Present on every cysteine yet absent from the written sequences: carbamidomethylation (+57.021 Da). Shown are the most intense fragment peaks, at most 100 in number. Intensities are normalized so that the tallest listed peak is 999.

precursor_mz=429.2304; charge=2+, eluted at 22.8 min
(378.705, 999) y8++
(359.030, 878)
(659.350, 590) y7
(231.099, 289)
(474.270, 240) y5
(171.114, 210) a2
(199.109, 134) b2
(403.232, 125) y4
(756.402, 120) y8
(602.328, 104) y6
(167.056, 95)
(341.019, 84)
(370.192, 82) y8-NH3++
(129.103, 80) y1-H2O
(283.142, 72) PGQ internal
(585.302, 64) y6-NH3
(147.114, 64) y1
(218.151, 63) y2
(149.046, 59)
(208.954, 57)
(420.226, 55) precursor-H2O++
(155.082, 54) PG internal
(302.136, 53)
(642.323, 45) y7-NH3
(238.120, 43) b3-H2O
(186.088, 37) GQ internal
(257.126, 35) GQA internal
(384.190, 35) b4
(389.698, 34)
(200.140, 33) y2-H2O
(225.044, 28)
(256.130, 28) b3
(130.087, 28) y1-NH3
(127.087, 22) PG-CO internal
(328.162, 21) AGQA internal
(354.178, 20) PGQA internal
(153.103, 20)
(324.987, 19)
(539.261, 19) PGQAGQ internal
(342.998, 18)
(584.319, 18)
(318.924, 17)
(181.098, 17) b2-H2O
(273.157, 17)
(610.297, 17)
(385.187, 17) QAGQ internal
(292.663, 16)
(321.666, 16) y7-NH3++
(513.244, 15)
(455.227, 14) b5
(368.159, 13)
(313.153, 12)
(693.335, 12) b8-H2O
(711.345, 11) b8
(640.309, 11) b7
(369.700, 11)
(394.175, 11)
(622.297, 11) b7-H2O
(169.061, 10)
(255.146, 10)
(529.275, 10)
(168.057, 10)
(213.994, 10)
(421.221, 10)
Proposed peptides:
1) TPGQAGQAK | 99%
PTMs: none | Elemental formula: C35H60N12O13 | Monoisotopic mass: 856.4403 Da | Explained intensity: 66% | Source protein: Myosin light chain kinase 2, skeletal/cardiac muscle (MYLK2, Q9H1R3) | Location: 211-219 | Organism: Homo sapiens | Order not fixed by the main ion series: G6-Q7

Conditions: The sample is from Homo sapiens. Protein digestion was performed with trypsin. MS2 fragmentation method: HCD.